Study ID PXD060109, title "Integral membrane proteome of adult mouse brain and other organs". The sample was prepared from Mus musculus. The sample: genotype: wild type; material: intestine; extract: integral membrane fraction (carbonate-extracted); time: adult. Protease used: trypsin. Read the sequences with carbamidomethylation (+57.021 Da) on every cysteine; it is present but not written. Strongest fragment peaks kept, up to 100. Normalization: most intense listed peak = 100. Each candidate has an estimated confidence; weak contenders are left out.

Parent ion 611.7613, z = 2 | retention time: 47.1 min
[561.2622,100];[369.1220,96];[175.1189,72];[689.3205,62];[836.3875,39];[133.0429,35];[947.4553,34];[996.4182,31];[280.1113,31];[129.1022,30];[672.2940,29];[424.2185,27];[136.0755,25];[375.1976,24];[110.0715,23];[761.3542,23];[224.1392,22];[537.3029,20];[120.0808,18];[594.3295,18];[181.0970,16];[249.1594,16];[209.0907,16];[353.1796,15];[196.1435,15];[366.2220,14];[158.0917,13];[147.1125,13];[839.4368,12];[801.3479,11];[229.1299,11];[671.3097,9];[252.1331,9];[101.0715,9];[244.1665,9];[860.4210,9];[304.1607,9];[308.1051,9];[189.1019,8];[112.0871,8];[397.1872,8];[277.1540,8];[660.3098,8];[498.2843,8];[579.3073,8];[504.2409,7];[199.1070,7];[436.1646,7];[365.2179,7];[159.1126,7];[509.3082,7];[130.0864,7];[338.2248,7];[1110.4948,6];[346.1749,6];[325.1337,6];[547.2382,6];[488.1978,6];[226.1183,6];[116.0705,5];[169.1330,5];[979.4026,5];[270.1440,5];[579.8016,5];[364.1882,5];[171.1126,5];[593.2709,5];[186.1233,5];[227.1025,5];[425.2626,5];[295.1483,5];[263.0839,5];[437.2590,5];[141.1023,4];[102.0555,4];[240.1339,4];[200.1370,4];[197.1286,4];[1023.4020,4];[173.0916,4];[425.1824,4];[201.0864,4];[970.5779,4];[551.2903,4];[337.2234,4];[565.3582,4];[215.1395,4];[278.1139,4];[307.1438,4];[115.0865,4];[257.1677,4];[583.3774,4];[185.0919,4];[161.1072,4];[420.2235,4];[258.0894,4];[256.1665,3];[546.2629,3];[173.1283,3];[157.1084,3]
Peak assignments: 175.1189: y1; 304.1607: y2; 375.1976: y3; 504.2409: y4; 561.2622: y5; 689.3205: y6; 836.3875: y7; 996.4182: y8; 547.2382: y9++; 227.1025: b2; 157.1084: y1-H2O; 158.0917: y1-NH3; 671.3097: y6-H2O; 672.2940: y6-NH3; 209.0907: b2-H2O; 369.1220: b3-H2O; 102.0555: a1; 199.1070: a2; 173.0916: internal EA-CO; 201.0864: internal EA; 258.0894: internal PC; 280.1113: internal CF-CO; 308.1051: internal CF; 436.1646: internal CFQ; 101.0715: imm(Q); 112.0871: imm(R-NH3); 120.0808: imm(F); 133.0429: imm(C(cam))
Best candidate: EPCFQGEAER - 99%
Chemical formula: C50H75N15O19S
Precursor mass error: -0.3 ppm
Matched intensity: 51%
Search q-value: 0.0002
Protein match: CMP-N-acetylneuraminate-beta-galactosamide-alpha-2,3-sialyltransferase 4 (St3gal4, Q91Y74)
Protein positions: 44-53
Organism: Mus musculus